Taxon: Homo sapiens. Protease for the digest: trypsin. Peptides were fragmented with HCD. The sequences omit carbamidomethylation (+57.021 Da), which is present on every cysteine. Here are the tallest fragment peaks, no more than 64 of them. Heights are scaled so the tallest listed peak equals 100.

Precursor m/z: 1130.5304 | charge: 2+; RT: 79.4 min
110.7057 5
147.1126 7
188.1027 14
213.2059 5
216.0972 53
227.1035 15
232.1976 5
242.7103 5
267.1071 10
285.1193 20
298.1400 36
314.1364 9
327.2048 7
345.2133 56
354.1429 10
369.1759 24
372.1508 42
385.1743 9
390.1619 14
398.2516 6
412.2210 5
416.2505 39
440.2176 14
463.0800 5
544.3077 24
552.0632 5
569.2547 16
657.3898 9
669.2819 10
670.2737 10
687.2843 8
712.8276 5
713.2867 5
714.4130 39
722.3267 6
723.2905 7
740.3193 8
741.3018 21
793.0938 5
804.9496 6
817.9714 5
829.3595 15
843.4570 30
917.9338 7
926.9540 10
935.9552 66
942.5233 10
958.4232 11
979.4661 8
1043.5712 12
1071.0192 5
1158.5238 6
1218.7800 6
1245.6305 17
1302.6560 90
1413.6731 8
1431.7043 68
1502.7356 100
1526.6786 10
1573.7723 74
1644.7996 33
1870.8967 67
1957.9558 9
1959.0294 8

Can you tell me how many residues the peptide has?
23 residues long.

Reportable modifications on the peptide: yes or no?
No reportable modification.

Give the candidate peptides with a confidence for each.
NTSSPEAAAEGDSTVEGLQAPTK (confident)

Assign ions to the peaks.
y1 (147.1126), a2 (188.1027), b2 (216.0972), PE internal (227.1035), b3-H2O (285.1193), PEA internal (298.1400), SPE internal (314.1364), y3-H2O (327.2048), y3 (345.2133), PEAA internal (369.1759), b4-H2O (372.1508), SPEA internal (385.1743), b4 (390.1619), y4 (416.2505), y5 (544.3077), PEAAAE internal (569.2547), y6 (657.3898), b7-H2O (669.2819), b7-NH3 (670.2737), b7 (687.2843), y7 (714.4130), b8-H2O (740.3193), b8-NH3 (741.3018), b9 (829.3595), y8 (843.4570), y19-H2O 2+ (926.9540), y19 2+ (935.9552), y9 (942.5233), y20 2+ (979.4661), y10 (1043.5712), y12 (1245.6305), y13 (1302.6560), y14-H2O (1413.6731), y14 (1431.7043), y15 (1502.7356), y16 (1573.7723), y17 (1644.7996), y19 (1870.8967), y20 (1957.9558)

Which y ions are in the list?
y1, y3, y4, y5, y6, y7, y8, y9, y10, y12, y13, y14, y15, y16, y17, y19 and y20.

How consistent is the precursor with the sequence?
Using the theoretical m/z of 1130.5324, one obtains an error of -1.8 ppm.

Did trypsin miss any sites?
Zero missed sites.